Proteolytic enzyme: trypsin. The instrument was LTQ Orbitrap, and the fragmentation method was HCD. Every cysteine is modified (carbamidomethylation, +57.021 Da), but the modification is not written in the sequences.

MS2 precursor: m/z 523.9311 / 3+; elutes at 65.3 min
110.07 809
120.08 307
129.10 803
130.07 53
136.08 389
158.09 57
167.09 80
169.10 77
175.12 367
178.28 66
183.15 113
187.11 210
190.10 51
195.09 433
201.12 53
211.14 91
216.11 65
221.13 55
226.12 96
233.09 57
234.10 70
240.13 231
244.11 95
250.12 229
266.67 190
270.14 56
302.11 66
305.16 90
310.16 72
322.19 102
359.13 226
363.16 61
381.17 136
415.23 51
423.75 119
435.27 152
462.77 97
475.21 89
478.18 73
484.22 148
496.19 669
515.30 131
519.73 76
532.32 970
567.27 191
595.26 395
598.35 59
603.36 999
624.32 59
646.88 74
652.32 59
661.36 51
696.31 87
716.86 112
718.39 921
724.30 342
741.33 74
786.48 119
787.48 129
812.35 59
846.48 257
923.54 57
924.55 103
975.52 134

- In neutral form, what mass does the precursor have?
  A neutral mass of 1568.771 Da follows from (m/z − 1.00728) × 3.

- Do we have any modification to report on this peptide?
  No.

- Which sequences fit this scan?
    HGWDVEKDAPLFR - 0.99

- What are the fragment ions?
  y1 175.12
y2 322.19
y3 435.27
y4 532.32
y4++ 266.67
y5 603.36
y6 718.39
y7 846.48
y7++ 423.75
y8 975.52
y12++ 716.86
b2 195.09
b3 381.17
b4 496.19
b5 595.26
b6 724.30
b8++ 484.22
b9++ 519.73
y1-NH3 158.09
y2-NH3 305.16
y4-NH3 515.30
y7-NH3++ 415.23
b3-H2O 363.16
b4-H2O 478.18
b8-H2O++ 475.21
a2 167.09
a5 567.27
a6 696.31
internal AP 169.10
internal PL-CO 183.15
internal PL 211.14
internal GW-CO 216.11
internal GW 244.11
internal WD 302.11
internal GWD 359.13
imm. H 110.07
imm. F 120.08

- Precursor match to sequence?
  The calculated m/z is 523.9318, so the error is -1.3 ppm.

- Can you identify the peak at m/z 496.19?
  The ion observed at m/z 496.19 is b4. It represents the first 4 residues (HGWD), charge 1+.

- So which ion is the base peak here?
  The ion y5 accounts for m/z 603.36: the last 5 residues (APLFR), charge 1+.